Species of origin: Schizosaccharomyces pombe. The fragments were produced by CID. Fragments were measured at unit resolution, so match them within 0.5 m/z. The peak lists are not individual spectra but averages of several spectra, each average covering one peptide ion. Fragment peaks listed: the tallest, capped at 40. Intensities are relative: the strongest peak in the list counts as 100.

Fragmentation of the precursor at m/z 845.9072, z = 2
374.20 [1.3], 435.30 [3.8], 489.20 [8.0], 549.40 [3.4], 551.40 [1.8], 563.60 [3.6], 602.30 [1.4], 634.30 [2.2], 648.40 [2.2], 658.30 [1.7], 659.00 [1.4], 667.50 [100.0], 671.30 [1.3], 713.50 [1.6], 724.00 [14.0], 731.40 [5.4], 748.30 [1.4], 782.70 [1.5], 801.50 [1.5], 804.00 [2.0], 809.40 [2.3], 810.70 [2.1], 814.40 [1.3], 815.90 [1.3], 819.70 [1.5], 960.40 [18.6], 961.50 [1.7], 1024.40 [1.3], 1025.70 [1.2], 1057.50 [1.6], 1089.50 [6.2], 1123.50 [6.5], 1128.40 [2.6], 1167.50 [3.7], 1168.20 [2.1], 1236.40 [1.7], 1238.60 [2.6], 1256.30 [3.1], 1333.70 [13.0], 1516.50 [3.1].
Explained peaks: 435.30 = y3, 634.30 = y5, 667.50 = y11^2+, 724.00 = y12^2+, 960.40 = y8, 961.50 = y8 iso1, 1057.50 = b9, 1089.50 = y9, 1128.40 = b10, 1238.60 = b11-H2O, 1256.30 = b11, 1333.70 = y11, 1516.50 = b13
Potential peptides:
#1 DELPFEDPNAQFIR (prob. 99%)
PTMs: none
Monoisotopic mass: 1689.7999 Da
Share of listed intensity explained: 73%
Protein's organism: Schizosaccharomyces pombe